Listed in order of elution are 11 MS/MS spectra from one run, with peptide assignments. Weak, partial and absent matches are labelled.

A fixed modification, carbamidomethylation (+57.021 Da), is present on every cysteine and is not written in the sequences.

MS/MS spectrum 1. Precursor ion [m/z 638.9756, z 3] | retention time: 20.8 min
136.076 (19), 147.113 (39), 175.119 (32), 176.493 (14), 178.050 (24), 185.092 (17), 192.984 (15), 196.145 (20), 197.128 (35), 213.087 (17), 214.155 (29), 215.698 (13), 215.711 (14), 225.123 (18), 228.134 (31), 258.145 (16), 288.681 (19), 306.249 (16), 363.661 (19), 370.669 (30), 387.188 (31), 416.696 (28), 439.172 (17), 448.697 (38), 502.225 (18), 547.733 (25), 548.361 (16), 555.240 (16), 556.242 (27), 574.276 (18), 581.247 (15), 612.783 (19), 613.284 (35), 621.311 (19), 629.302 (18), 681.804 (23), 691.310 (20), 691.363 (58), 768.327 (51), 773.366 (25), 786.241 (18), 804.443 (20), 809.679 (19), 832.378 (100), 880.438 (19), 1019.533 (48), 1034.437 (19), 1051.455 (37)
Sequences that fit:
#1 ETRDEHQSQISSLQEK [0.90]
Precursor mass error: -1.5 ppm | Measured neutral mass: 1913.905 Da | Residues the ladder does not order: E1-D4, E5-H6, S8-Q9, S11-E15
Fragment ions: y1 = 147.113, b2-H2O = 213.087, y2-H2O = 258.145, y3-NH3 = 387.188, b7^2+ = 448.697, b4 = 502.225, b9-NH3^2+ = 547.733, b9^2+ = 556.242, b10^2+ = 612.783, y6 = 691.363, b6 = 768.327, y7 = 804.443, y9 = 1019.533

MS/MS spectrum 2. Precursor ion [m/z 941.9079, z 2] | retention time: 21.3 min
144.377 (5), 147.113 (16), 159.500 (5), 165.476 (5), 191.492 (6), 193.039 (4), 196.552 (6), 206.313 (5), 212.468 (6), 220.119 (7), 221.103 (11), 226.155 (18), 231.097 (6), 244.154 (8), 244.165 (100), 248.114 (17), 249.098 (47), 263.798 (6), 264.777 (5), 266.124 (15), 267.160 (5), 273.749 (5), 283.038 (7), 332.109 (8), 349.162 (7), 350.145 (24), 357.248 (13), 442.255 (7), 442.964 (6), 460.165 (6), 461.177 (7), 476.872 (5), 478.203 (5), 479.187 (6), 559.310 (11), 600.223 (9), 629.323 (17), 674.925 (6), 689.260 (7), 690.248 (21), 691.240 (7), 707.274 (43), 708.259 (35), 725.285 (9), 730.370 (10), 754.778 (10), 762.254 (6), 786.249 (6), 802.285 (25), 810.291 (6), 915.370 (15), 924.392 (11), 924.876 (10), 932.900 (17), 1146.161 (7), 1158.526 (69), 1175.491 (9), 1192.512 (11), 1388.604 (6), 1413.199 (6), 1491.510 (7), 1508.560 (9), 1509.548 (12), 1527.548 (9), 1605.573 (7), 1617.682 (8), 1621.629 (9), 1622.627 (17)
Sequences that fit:
#1 QHTENDPGNSEDSDIPK [0.90]
Precursor mass error: +1.9 ppm | Measured neutral mass: 1881.801 Da | Residues the ladder does not order: Q1-H2, T3-D6, P7-D12, S13-D14
Fragment ions: y1 = 147.113, y2-H2O = 226.155, internal TE = 231.097, y2 = 244.165, b2-H2O = 248.114, b2-NH3 = 249.098, b2 = 266.124, internal SED = 332.109, b3-H2O = 349.162, b3-NH3 = 350.145, y3 = 357.248, internal TEND = 460.165, b4-H2O = 478.203, b4-NH3 = 479.187, y5 = 559.310, internal PGNSED = 600.223, b6-H2O = 707.274, b6-NH3 = 708.259, b6 = 725.285, b14-H2O^2+ = 754.778, precursor-H2O^2+ = 932.900, y11 = 1158.526, b14-H2O = 1508.560, y15 = 1617.682, b15-H2O = 1621.629, b15-NH3 = 1622.627

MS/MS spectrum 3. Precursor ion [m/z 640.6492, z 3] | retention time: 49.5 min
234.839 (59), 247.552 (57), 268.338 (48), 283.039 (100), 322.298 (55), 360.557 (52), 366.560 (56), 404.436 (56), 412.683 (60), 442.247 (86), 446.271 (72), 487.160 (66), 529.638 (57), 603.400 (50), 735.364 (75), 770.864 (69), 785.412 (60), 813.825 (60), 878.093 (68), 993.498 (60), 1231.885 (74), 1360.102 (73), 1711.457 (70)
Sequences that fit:
#1 LQRELDEATESSDALSR [0.60]
Measured neutral mass: 1918.926 Da
Fragment ions: y4 = 446.271, y7 = 735.364

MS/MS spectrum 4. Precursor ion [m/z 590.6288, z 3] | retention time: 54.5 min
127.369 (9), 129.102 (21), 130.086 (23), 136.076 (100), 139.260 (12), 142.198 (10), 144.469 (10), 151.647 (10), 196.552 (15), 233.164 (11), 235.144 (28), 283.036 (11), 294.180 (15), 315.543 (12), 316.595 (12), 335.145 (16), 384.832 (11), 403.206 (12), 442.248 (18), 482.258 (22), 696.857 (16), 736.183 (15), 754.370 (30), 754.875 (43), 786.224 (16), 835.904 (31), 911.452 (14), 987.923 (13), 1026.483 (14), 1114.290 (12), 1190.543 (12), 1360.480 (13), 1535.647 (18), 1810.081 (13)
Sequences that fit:
#1 VYDNVRVEPTDTSFK [0.90]
Precursor mass error: +0.8 ppm | Measured neutral mass: 1768.865 Da | Residues the ladder does not order: N4-D11, T12-S13, F14-K15
Fragment ions: y1-H2O = 129.102, y1-NH3 = 130.086, immonium Y = 136.076, a2 = 235.144, y2 = 294.180, y4 = 482.258, y12^2+ = 696.857, y13^2+ = 754.370, y13^2+ 13C = 754.875, y14^2+ = 835.904

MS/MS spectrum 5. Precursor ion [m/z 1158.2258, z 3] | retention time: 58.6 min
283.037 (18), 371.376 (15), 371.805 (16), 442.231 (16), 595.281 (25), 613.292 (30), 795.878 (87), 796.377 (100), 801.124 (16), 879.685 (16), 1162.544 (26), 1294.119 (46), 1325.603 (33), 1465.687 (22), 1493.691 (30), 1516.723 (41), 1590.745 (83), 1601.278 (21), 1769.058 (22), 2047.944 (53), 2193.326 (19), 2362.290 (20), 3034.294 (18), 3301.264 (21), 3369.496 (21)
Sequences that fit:
#1 TTAPATNTQPAIMKPTEEPPAYSQSQAQEQTR [0.60]
Measured neutral mass: 3471.656 Da
Fragment ions: b5 = 442.231, internal PATNTQ = 613.292, y14^2+ = 795.878, y14^2+ 13C = 796.377, y10 = 1162.544, y23^2+ = 1294.119, y11 = 1325.603, y26^2+ = 1465.687, y13 = 1493.691, y14 = 1590.745

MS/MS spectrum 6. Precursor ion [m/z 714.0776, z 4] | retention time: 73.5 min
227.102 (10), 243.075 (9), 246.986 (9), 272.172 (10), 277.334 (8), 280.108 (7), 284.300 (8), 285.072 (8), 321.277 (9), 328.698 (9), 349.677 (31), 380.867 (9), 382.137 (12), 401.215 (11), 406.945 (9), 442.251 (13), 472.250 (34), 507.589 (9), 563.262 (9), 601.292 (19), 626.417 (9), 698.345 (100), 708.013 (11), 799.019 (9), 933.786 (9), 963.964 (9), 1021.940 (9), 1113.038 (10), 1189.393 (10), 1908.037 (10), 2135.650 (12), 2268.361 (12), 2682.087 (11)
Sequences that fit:
#1 EHDIKKDDGTYYEFGEDIPEAPER [0.90]
Precursor mass error: +1.3 ppm | Measured neutral mass: 2852.281 Da | Residues the ladder does not order: E1-D3, I4-D17, P22-R24
Fragment ions: internal PE = 227.102, y6^2+ = 349.677, b3 = 382.137, y3 = 401.215, y4 = 472.250, y5 = 601.292, y6 = 698.345, b17^2+ = 1021.940

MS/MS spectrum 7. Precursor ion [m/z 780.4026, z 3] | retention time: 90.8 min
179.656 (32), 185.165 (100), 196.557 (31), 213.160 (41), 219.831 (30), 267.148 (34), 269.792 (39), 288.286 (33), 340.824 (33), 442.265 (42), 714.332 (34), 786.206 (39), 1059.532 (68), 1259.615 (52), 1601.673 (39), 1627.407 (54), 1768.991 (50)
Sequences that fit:
#1 IVGVDPEGSILAEPDEINKTDK [0.60]
Measured neutral mass: 2338.186 Da
Fragment ions: a2 = 185.165, b2 = 213.160, y9 = 1059.532, y11 = 1259.615

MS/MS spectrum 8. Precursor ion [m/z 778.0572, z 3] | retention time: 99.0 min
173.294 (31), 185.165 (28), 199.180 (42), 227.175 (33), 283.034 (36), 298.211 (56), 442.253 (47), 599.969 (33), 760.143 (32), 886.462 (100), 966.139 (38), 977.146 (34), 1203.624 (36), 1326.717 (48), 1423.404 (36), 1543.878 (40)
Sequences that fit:
#1 ILAFPSNQFGNQEPGNETQIK [0.60]
Measured neutral mass: 2331.150 Da
Fragment ions: a2 = 199.180, b2 = 227.175, b3 = 298.211, y8 = 886.462

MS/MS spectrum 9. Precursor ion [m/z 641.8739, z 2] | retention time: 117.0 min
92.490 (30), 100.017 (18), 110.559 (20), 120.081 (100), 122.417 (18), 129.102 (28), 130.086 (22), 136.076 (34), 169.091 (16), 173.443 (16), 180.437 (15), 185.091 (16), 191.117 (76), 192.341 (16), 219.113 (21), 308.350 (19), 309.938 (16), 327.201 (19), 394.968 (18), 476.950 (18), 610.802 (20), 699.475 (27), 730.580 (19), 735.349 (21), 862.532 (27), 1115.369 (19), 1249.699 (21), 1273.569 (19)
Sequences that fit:
#1 AFTTYAAIAILK [0.90]
Precursor mass error: -0.0 ppm | Measured neutral mass: 1281.733 Da | Residues the ladder does not order: A1-F2, A6-K12
Fragment ions: immonium F = 120.081, y1-H2O = 129.102, y1-NH3 = 130.086, immonium Y = 136.076, a2 = 191.117, b2 = 219.113, internal AAIA = 327.201, y7 = 699.475, y8 = 862.532

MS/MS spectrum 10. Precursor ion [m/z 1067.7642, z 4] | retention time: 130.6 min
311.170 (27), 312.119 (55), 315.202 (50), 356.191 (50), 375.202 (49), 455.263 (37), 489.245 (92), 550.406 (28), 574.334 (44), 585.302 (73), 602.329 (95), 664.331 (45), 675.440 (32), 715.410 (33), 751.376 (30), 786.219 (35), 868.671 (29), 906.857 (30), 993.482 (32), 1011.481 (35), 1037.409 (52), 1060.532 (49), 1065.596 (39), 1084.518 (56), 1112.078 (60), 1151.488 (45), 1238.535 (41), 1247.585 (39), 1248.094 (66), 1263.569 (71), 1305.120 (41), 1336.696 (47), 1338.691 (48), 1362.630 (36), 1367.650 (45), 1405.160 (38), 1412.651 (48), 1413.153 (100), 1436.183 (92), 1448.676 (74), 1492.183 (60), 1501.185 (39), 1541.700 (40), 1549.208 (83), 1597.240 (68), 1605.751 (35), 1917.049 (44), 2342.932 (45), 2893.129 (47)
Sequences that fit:
#1 FVQNIINTEINSATDNPMVFAERGETISGGNFHGEYPAK [0.60]
Measured neutral mass: 4267.028 Da
Fragment ions: y3 = 315.202, internal QNI = 356.191, b3 = 375.202, internal VQNI = 455.263, b4 = 489.245, a5 = 574.334, b5-NH3 = 585.302, b5 = 602.329, y6 = 664.331, b6 = 715.410, y23^2+ = 1247.585, y23^2+ 13C = 1248.094, y12 = 1263.569, y26^2+ = 1412.651, y26^2+ 13C = 1413.153

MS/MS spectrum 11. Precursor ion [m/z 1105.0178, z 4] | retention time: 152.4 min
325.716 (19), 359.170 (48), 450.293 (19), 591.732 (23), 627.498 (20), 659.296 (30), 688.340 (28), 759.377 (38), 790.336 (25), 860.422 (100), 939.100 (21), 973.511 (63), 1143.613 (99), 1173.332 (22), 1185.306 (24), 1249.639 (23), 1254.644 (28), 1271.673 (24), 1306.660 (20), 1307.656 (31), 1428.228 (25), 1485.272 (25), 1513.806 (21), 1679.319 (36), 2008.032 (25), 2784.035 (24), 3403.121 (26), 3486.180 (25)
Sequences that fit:
#1 AAPFNNWMEGAMEDLQDMFIVHNIEEIQGLITAHEQFK [0.60]
Measured neutral mass: 4416.042 Da
Fragment ions: internal PFN = 359.170, internal PFNNW = 659.296, y5 = 688.340, y6 = 759.377, internal PFNNWM = 790.336, y7 = 860.422, y8 = 973.511, y10 = 1143.613, y11-NH3 = 1254.644, y11 = 1271.673, y22^2+ = 1306.660, y13 = 1513.806

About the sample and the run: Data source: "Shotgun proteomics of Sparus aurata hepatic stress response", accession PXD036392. Sample origin: Sparus aurata. enzyme=trypsin. Spectrometer: Q Exactive.